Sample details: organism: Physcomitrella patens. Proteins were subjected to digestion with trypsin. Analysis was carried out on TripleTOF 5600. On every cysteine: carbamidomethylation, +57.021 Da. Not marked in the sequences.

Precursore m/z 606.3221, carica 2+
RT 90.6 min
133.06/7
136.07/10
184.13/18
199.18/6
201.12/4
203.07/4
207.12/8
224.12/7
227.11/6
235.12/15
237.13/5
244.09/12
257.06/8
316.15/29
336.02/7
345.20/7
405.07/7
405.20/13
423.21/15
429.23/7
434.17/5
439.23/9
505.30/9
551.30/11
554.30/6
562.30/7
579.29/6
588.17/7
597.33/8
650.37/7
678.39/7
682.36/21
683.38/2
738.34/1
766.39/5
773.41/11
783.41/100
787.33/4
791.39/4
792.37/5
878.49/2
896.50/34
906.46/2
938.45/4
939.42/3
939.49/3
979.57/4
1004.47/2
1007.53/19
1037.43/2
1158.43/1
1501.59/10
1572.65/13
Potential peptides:
#1 SDLITSRPHVS (confident)
Modifications: none
Formula: C51H86N16O18
Calculated mass: 1210.6306 Da
Precursor error: -0.8 ppm
Precursor neutral mass: 1210.630 Da
Residues the ladder does not order: S1-L3, S6-R7, P8-H9, V10-S11
Fragment matches:
m/z 783.41: y7
m/z 896.50: y8
m/z 316.15: b3
m/z 682.36: y6
m/z 1007.53: b9
m/z 235.12: internal PH
m/z 773.41: b7
m/z 439.23: y4
m/z 237.13: internal HV
m/z 766.39: y7-NH3
m/z 878.49: y8-H2O